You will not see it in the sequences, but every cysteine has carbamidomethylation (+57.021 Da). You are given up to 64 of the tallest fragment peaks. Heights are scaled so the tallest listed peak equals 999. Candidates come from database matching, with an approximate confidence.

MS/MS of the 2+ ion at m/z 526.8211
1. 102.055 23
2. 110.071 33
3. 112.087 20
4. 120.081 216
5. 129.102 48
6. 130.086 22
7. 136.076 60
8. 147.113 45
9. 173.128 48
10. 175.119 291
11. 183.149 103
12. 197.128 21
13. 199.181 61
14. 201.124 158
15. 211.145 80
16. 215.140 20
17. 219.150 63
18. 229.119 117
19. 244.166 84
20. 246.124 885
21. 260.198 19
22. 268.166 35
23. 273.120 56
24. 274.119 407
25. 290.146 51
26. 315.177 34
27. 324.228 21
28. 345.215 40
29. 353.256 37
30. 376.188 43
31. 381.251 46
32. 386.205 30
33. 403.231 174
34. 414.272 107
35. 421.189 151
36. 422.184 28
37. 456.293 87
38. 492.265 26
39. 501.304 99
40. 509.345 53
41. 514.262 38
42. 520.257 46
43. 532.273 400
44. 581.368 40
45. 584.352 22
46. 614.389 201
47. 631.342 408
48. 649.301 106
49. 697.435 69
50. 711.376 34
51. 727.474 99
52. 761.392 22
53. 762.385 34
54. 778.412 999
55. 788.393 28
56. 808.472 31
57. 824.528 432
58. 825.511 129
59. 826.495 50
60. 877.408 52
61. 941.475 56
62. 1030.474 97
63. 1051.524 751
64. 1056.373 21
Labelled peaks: y1 +K (147.113) | y2 +P (244.166) | y3 +T (345.215) | y5 +GV (501.304) | y6 +L (614.389) | y7 +L (727.474) | y8 +P (824.528) | b2 +VE (229.119) | y1-H2O (129.102) | y1-NH3 (130.086) | a2 (201.124) | E immonium (102.055)
Peptide matches:
1. VEPLLGVTPK | 99%
PTMs: none; Monoisotopic mass: 1051.6277 Da; Precursor error: -0.1 ppm; Intensity explained: 17%; Neutral mass: 1051.628 Da; Order not shown by the fragments: V1-E2, G6-V7

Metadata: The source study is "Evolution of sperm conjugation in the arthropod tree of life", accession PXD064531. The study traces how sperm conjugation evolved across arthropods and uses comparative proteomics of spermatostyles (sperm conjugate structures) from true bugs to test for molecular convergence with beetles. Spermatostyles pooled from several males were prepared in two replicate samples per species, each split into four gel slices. Sample details: organism: Cuerna striata; material: spermatostyles (pooled from several males); extract: SDS-PAGE gel slice, in-gel tryptic digest; fraction: gel slice 2. Proteins were subjected to digestion with trypsin. Acquired on Orbitrap Fusion Lumos.